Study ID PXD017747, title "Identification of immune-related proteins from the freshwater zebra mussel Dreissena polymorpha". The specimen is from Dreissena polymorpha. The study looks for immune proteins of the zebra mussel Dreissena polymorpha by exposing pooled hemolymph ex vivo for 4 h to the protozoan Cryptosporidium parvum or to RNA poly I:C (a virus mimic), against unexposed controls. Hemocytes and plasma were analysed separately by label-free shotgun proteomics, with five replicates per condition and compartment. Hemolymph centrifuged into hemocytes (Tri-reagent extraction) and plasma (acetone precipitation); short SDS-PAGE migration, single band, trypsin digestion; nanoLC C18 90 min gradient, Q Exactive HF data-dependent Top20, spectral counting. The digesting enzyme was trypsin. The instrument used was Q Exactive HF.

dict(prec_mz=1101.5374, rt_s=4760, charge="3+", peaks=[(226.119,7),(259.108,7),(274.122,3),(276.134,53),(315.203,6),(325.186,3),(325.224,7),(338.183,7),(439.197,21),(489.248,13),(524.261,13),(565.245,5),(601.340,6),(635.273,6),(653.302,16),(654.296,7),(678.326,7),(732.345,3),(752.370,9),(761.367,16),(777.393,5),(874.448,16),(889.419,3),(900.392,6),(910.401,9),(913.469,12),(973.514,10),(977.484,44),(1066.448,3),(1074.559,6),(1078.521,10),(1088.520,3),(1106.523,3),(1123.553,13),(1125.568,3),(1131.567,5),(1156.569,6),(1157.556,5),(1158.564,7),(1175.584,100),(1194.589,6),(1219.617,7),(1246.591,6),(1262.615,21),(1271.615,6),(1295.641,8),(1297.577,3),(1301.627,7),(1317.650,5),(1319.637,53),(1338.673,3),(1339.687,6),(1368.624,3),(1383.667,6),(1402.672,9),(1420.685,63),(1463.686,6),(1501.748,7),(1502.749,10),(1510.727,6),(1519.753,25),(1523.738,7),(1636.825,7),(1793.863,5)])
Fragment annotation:
m/z 338.183: y2
m/z 524.261: y3
m/z 752.370: y5
m/z 977.484: y7
m/z 489.248: y7^2
m/z 1175.584: y9
m/z 1262.615: y10
m/z 1319.637: y11
m/z 1420.685: y12
m/z 1519.753: y13
m/z 276.134: b2
m/z 439.197: b3
m/z 910.401: b8
m/z 1106.523: b10
m/z 1510.727: b13
m/z 1158.564: y9-17
m/z 1301.627: y11-18
m/z 1402.672: y12-18
m/z 1501.748: y13-18
m/z 259.108: b2-17
m/z 1078.521: a10
m/z 226.119: int. PQ
m/z 274.122: int. C[+57.0215]I
m/z 325.186: int. PQV
m/z 325.224: int. PVK
m/z 565.245: int. KFEC[+57.0215]
m/z 761.367: int. PVKFEC[+57.0215]
m/z 1502.749: y13-18 M+1
Peptide: FQYVDEGAPVKFEC[+57.0215]IVTGSPTPQVEWYR (prob. 99%)
Error: +4.5 ppm
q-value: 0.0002
Protein match: Basement membrane-specific heparan sulfate proteoglycan core protein (DPMN_129146, A0A9D4H579)
Residues: 72-99
Protein's organism: Dreissena polymorpha
Residues whose order the peaks leave open: F1-Q2, V4-A8, P9-V10, K11-E13, C14-I15, P20-T21, P22-Q23, V24-E25, Y27-R28